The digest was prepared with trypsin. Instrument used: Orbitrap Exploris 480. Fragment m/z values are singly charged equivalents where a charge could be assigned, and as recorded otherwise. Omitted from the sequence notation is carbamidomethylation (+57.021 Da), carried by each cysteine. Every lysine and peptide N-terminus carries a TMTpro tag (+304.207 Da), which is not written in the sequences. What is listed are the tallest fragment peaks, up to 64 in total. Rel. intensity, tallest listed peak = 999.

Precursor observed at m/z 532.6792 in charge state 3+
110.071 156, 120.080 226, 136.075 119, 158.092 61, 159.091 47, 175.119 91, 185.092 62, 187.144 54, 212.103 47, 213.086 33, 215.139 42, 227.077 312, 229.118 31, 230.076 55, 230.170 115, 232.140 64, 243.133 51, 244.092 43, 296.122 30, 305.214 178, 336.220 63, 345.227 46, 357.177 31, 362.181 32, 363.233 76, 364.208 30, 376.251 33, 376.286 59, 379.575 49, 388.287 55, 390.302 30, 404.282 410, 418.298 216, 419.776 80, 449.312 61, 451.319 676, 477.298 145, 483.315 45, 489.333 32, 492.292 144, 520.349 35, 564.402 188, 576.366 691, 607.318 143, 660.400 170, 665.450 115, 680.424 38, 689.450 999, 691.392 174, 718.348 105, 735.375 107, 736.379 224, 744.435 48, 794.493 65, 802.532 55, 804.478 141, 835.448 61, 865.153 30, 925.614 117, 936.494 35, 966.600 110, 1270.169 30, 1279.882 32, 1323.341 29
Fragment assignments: y1 +K = 451.319; y2 +L = 564.402; y3 +T = 665.450; y4 +E = 794.493; b2 +TA = 477.298; b3 +V = 576.366; b4 +L = 689.450; b5 +I = 802.532; cleaved tag = 305.214
Peptide candidates: {"TAVLIETLK": 0.99}
Modifications: only the fixed ones; Share of listed intensity explained: 40%; Cleavages seen: 7 of 8; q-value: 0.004; Specificity: one end was not made by the enzyme; Order not fixed by the main ion series: T1-A2